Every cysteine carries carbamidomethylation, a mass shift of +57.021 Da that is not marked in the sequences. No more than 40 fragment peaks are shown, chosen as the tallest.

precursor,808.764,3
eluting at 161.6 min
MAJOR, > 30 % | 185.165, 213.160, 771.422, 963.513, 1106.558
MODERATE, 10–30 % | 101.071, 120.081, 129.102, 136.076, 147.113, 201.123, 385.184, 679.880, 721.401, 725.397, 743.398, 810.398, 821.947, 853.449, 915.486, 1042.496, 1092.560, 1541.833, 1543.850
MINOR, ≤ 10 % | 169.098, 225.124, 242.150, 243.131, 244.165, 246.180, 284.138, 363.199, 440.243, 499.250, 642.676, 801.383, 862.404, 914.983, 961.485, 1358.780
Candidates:
#1 VIGDNPWTPEQLEQCKLGIVK (prob. 0.90)
Modifications: only the fixed ones
Theoretical neutral mass: 2423.2519 Da
Intensity explained: 64%
Cleavages seen: 7 of 20
Protein match: Proteasome adapter and scaffold protein ECM29 (ECPAS, Q5VYK3)
Residues: 229-249
Taxon: Homo sapiens
Order not fixed by the main ion series: V1-I2, G3-N5, P9-I19
Labelled peaks: 101.07 = Q immonium | 129.10 = y1-H2O+ | 147.11 = y1+ | 185.17 = a2+ | 213.16 = b2+ | 225.12 = internal-LE-H2O | 242.15 = internal-QL | 243.13 = internal-LE | 246.18 = y2+ | 284.14 = internal-PW | 385.18 = internal-PWT | 499.25 = b5+ | 771.42 = y13++ | 821.95 = y14++ | 914.98 = y15++ | 915.49 = y15++ iso1 | 963.51 = y16++ | 1106.56 = y19++ | 1541.83 = y13+

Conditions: Sample species: Homo sapiens. Experimental condition: material: breast tumour tissue (FFPE) spiked with super-SILAC mix. Protease for the digest: trypsin. Spectra were acquired by HCD fragmentation.